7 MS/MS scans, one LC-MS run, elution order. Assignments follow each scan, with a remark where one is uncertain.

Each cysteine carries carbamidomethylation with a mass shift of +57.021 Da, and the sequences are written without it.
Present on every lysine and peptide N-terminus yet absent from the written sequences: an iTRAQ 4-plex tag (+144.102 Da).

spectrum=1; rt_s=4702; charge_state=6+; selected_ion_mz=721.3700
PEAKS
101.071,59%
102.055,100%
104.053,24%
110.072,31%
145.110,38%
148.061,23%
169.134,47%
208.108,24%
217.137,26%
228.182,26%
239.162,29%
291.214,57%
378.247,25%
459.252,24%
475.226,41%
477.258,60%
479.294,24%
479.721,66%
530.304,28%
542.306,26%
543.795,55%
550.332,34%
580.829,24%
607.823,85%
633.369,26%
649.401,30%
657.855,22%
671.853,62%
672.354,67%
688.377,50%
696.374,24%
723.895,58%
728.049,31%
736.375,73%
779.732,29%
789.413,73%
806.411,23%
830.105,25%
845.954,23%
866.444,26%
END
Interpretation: GFQPSRPTAQQEPDGKPASS[Phospho]PVIMASQTTHKEEK as its M+2 isotope
Match probability: 70%
Alternative assignments: GFQPSRPTAQQEPDGKPAS[Phospho]SPVIMASQTTHKEEK as its M+2 isotope (prob. 20%)
Positional isomers that this scan does not fully resolve.
Organism: Mus musculus
Assignments, taking the likeliest candidate: imm Q 101.071 | imm E 102.055 | imm M 104.053 | imm H 110.072 | whole tag 145.110 | y1 291.214 | y9³⁺ 459.252 | b3 477.258 | y6²⁺ 530.304 | internal PDGK 542.306 | b9²⁺ 543.795 | y7²⁺ 580.829 | b10²⁺ 607.823 | b11²⁺ 671.853 | b11²⁺ isotope 672.354 | y9²⁺ 688.377 | y10²⁺ 723.895 | b12²⁺ 736.375 | y11²⁺ 789.413 | y12²⁺ 845.954

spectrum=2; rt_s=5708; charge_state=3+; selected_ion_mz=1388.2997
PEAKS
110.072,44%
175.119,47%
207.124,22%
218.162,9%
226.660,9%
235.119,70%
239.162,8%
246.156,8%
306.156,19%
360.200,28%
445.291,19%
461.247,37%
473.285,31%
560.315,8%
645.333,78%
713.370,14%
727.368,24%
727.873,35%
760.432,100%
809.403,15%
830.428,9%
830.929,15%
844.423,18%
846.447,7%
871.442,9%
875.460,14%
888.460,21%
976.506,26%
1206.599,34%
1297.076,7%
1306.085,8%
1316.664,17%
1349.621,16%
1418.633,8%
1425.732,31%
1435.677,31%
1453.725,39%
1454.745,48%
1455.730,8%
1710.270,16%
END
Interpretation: TGGIGDSRPPSFHPHASGGS[Phospho]QENLDNDTETDSLVSAQR as its M+2 isotope
Match probability: 45%
Alternative assignments: TGGIGDSRPPSFHPHAS[Phospho]GGSQENLDNDTETDSLVSAQR as its M+2 isotope (prob. 35%); TGGIGDSRPPSFHPHAS[Phospho]GGSQEN[Deamidated]LDNDTETDSLVSAQR as its M+1 isotope (prob. 10%); anything else (prob. 10%)
Organism: Mus musculus
Assignments, taking the likeliest candidate: imm H 110.072 | y1 175.119 | internal HP-CO 207.124 | a1 218.162 | internal HP 235.119 | b1 246.156 | internal PHA 306.156 | b3 360.200 | a4 445.291 | y4 461.247 | b4 473.285 | y5 560.315 | b6 645.333 | b13²⁺ 727.368 | b13²⁺ isotope 727.873 | y7 760.432 | b15²⁺ 844.423 | b8-NH3 871.442 | y8 875.460 | b8 888.460 | y9 976.506 | y11 1206.599 | b24²⁺ 1306.085 | b12 1316.664 | y13-NH3 1418.633 | a13 1425.732 | y13 1435.677 | b13 1453.725

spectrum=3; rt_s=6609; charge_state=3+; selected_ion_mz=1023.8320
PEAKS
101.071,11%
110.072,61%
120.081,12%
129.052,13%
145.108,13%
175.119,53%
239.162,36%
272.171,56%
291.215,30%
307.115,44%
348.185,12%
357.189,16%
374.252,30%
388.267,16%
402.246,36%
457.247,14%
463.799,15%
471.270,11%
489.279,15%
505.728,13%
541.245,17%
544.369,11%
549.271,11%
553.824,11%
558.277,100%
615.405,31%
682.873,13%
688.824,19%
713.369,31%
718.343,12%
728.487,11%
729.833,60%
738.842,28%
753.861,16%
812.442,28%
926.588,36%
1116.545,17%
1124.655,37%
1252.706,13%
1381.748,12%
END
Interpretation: SGISHSVTSDMQTIEQES[Phospho]PTLAKPR as its M+2 isotope
Match probability: 98%
Matched intensity: 71%
Bonds covered: 12 of 24
Organism: Mus musculus
Assignments: imm Q 101.071 | imm H 110.072 | whole tag 145.108 | y1 175.119 | y2 272.171 | b6-H2O²⁺ 348.185 | b6²⁺ 357.189 | a3 374.252 | b3 402.246 | b8²⁺ 457.247 | y7²⁺ 463.799 | b4-H2O 471.270 | b4 489.279 | y3 544.369 | b10-H2O²⁺ 549.271 | b10²⁺ 558.277 | y4 615.405 | b6 713.369 | y5 728.487 | b13-NH3²⁺ 729.833 | b7 812.442 | y7 926.588 | y9-H3PO4 1124.655 | y10-H3PO4 1252.706 | y11-H3PO4 1381.748

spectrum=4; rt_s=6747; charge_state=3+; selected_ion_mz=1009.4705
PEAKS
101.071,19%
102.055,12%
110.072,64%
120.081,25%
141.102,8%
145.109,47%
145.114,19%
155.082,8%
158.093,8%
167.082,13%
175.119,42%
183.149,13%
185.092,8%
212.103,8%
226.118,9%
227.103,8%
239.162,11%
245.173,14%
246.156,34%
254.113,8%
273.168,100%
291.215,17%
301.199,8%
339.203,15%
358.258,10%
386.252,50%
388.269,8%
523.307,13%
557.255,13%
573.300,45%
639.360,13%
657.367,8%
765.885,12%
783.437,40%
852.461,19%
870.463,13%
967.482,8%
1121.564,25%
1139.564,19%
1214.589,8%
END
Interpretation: QIPSS[Phospho]PLQQPASPNHPGDS[Phospho]PLPTEAR as its M+1 isotope
Match probability: 25%
Alternative assignments: QIPSSPLQQPAS[Phospho]PNHPGDS[Phospho]PLPTEAR as its M+1 isotope (prob. 20%); QIPS[Phospho]SPLQQPASPNHPGDS[Phospho]PLPTEAR as its M+1 isotope (prob. 20%); QIPSS[Phospho]PLQQPAS[Phospho]PNHPGDSPLPTEAR as its M+1 isotope (prob. 15%); anything else (prob. 20%)
Positional isomers that this scan does not fully resolve.
Organism: Mus musculus
Assignments, taking the likeliest candidate: imm Q 101.071 | imm E 102.055 | imm H 110.072 | whole tag 145.109 | internal PG 155.082 | y1-NH3 158.093 | internal PS-H2O 167.082 | y1 175.119 | internal PS 185.092 | internal PN 212.103 | internal QP 226.118 | a1 245.173 | y2 246.156 | b1 273.168 | internal PLQ 339.203 | a2 358.258 | b2 386.252 | y5 573.300 | b5-H3PO4 639.360 | y7 783.437 | y8-H3PO4 852.461 | y9-H3PO4 967.482 | y11-H3PO4 1121.564

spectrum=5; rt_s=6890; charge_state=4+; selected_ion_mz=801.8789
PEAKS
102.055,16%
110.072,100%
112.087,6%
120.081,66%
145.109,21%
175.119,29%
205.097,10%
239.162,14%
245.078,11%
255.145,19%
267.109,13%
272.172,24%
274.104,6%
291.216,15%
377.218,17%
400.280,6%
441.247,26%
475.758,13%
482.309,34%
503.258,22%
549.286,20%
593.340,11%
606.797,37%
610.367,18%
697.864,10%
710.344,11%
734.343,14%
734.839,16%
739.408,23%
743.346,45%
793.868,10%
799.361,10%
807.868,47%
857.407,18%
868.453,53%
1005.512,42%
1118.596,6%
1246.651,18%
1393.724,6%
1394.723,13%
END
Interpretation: VRHFS[Phospho]QSEDTGNEVFGALHEEQPLPR as its M+1 isotope
Match probability: 98%
Matched intensity: 75%
Bonds covered: 11 of 25
Organism: Mus musculus
Assignments: imm E 102.055 | imm H 110.072 | imm R-NH3 112.087 | imm F 120.081 | whole tag 145.109 | y1 175.119 | internal FG 205.097 | internal ED 245.078 | y2-NH3 255.145 | internal HE 267.109 | y2 272.172 | internal DTG 274.104 | b5-H3PO4²⁺ 377.218 | b2 400.280 | b6-H3PO4²⁺ 441.247 | y4 482.309 | y8²⁺ 503.258 | b8-H3PO4²⁺ 549.286 | y5-NH3 593.340 | b9-H3PO4²⁺ 606.797 | y5 610.367 | y6 739.408 | y7 868.453 | y8 1005.512 | y9 1118.596 | y11 1246.651 | y12 1393.724 | y12 isotope 1394.723

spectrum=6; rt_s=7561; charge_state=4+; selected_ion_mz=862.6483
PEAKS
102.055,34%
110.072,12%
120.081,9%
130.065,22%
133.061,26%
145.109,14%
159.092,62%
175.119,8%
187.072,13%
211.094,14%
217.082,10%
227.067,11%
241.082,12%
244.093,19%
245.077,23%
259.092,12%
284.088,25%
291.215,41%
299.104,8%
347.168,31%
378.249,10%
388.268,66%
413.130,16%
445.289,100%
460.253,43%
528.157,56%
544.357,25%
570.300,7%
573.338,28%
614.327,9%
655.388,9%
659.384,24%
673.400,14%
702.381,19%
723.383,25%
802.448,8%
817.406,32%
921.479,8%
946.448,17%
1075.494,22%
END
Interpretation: SDLIEDEELEDTGKGS[Phospho]EDEWEQ[Deamidated]VGPK
Match probability: 80%
Alternative assignments: anything else (prob. 20%)
Assignments: imm E 102.055 | whole tag 145.109 | imm W 159.092 | internal DT 217.082 | internal ED-H2O 227.067 | internal EE-H2O 241.082 | internal ED 245.077 | internal EE 259.092 | y1 291.215 | b2 347.168 | y2 388.268 | y3 445.289 | b3 460.253 | y4 544.357 | b4 573.338 | y5 673.400 | b5 702.381 | y6 802.448 | b6 817.406 | b7 946.448 | b8 1075.494

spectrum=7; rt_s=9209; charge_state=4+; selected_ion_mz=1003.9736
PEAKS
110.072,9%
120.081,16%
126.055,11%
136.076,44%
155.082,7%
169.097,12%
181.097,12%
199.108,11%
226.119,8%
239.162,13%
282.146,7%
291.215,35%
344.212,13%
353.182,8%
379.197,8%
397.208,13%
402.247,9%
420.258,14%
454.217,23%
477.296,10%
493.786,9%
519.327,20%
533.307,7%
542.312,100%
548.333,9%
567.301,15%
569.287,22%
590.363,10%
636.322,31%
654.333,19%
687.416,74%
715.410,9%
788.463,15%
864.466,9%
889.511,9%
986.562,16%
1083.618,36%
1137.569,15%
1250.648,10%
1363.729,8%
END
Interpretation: GHDLSPLASDILTNTS[Phospho]GSMDEGDDYLPPTTPAVEK as its M+1 isotope
Match probability: 25%
Alternative assignments: GHDLSPLASDILTNTSGS[Phospho]MDEGDDYLPPTTPAVEK as its M+1 isotope (prob. 25%); GHDLSPLASDILT[Phospho]NTSGSMDEGDDYLPPTTPAVEK as its M+1 isotope (prob. 20%); GHDLSPLASDILTNT[Phospho]SGSMDEGDDYLPPTTPAVEK as its M+1 isotope (prob. 15%); anything else (prob. 15%)
Positional isomers that this scan does not fully resolve.
Organism: Mus musculus
Assignments, taking the likeliest candidate: imm H 110.072 | imm Y 136.076 | internal PA 169.097 | internal PT-H2O 181.097 | internal PT 199.108 | y1 291.215 | y5²⁺ 344.212 | internal PPTT 397.208 | y2-H2O 402.247 | y2 420.258 | b3 454.217 | y8²⁺ 493.786 | y3 519.327 | y9-H2O²⁺ 533.307 | y9²⁺ 542.312 | b4 567.301 | b10²⁺ 569.287 | y4 590.363 | b5-H2O 636.322 | b5 654.333 | y5 687.416 | y6 788.463 | b7 864.466 | y7 889.511 | y8 986.562 | y9 1083.618 | b10 1137.569 | b11 1250.648 | b12 1363.729

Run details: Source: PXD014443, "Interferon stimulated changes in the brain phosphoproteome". The sample was obtained from Mus musculus. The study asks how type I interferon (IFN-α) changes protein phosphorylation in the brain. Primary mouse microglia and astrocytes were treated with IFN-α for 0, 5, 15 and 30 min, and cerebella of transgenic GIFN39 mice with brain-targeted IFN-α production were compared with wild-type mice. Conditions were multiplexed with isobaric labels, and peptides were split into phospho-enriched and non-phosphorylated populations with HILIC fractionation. Conditions of this sample: material: primary astrocytes; extract: singly phosphorylated peptides; fraction: 2. Cleavage enzyme: trypsin. Tandem mass spectra were obtained on Q Exactive.